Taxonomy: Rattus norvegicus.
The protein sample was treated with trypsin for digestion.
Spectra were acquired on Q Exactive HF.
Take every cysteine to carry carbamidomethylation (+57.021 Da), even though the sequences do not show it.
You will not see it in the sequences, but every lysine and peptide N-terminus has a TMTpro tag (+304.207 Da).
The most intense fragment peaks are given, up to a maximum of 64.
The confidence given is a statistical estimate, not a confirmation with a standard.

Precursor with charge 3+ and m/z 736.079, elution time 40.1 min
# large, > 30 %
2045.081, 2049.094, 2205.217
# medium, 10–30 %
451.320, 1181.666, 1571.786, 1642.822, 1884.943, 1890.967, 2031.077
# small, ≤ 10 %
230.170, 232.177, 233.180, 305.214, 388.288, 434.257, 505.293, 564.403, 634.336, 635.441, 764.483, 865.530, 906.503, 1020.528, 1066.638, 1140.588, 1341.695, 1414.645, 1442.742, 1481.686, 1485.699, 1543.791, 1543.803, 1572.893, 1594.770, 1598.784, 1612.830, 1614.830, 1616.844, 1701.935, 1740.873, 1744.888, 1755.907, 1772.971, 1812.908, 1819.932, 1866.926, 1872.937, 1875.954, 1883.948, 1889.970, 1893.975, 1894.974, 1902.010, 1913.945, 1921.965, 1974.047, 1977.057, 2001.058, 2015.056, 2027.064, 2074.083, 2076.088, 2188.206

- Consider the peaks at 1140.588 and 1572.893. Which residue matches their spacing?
  Delta = 432.305; match: lysine (K) with a TMTpro tag (residue mass 432.302).

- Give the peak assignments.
  451.320 → y1 +K
564.403 → y2 +L
635.441 → y3 +A
764.483 → y4 +E
865.530 → y5 +T
1140.588 → y7 +DC
1572.893 → y8 +K
1701.935 → y9 +E
1772.971 → y10 +A
434.257 → b1 +E
505.293 → b2 +A
634.336 → b3 +E
1066.638 → b4 +K
1181.666 → b5 +D
1341.695 → b6 +C
1442.742 → b7 +T
1571.786 → b8 +E
1642.822 → b9 +A
1755.907 → b10 +L
1543.791 → a8
1614.830 → a9
305.214 → whole tag

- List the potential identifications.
  EAEKDCTEALK - 99%